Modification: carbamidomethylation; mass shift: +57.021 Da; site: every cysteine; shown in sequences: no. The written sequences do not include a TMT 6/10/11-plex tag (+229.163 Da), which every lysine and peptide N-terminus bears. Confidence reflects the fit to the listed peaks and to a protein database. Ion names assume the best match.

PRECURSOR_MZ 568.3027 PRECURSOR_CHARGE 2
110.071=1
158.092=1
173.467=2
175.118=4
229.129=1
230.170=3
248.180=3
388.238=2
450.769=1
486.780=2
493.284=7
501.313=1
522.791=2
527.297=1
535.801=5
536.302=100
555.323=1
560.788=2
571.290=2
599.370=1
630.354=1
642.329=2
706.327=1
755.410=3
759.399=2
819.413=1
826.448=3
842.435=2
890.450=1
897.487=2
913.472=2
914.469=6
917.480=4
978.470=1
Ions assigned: y1-NH3 158.09 | y1 175.12 | y2-NH3 229.13 | intact tag 230.17 | y5 501.31 | precursor-CH4SO++ 536.30 | b3-CH4SO 571.29 | y6 630.35 | b4-CH4SO 642.33 | b4 706.33 | b5-CH4SO 755.41 | y7 759.40 | b5 819.41 | b6-CH4SO 826.45 | b6 890.45 | b7-CH4SO 897.49
Match: M(ox)EEALAAR (confidence 90%)
Modifications: oxidation on M1 | Mass error: +0.2 ppm | Explained intensity: 74% | Cleavages seen: 7 of 7 | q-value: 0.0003 | Protein match: Putative aryl-alcohol protein (CTHT_0046570, G0S9N9) | Precursor neutral mass: 1134.591 Da

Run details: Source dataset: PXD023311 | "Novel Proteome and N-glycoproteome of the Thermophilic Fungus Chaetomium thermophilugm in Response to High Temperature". This sample is of Thermochaetoides thermophila origin. Recorded for this sample: strain: CGMCC 3.17990; material: mycelium; medium: CCM medium; time: 3 days growth; temperature: 30, 50 and 55 °C mixed in one TMT set; fraction: 1. Protease: trypsin. The instrument in this experiment was Q Exactive Plus; ions were fragmented by HCD.